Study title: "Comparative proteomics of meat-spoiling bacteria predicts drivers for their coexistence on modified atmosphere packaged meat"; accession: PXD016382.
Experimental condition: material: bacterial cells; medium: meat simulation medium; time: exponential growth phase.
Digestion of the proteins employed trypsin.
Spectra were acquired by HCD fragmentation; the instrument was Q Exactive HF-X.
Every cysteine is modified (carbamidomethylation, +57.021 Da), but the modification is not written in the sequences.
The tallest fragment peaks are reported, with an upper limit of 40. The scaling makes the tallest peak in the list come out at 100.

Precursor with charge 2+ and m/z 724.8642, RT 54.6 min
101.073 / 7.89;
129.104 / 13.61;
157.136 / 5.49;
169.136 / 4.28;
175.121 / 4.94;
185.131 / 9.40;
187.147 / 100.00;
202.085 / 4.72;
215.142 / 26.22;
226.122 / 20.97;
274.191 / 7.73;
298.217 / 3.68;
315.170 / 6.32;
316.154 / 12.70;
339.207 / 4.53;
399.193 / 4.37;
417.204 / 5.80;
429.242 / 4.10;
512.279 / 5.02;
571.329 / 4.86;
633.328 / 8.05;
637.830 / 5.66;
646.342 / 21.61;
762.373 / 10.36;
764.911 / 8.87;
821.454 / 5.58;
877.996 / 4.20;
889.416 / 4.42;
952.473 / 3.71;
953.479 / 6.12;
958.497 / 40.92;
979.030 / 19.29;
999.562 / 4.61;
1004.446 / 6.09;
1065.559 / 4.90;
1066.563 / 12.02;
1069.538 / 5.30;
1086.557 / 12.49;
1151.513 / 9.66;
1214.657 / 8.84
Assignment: ALIFDSVYDSYR - highly likely
Elemental formula: C67H97N15O21
Precursor error: +10.7 ppm
Share of listed intensity explained: 10%
Residues the ladder does not order: A1-L2, S6-Y11
Assigned peaks: y1 at 175.12, y7 at 889.42, y8 at 1004.45, y9 at 1151.51, b2 at 185.13, b3 at 298.22, a2 at 157.14
Further peaks fit a co-eluting peptide: TLSDLISNLKQPVETEEVR (3+), giving b2 at 215.14, y2 at 274.19, b4 at 417.20, y5 at 633.33, y6 at 762.37, y8 at 958.50, y9 at 1086.56, y10 at 1214.66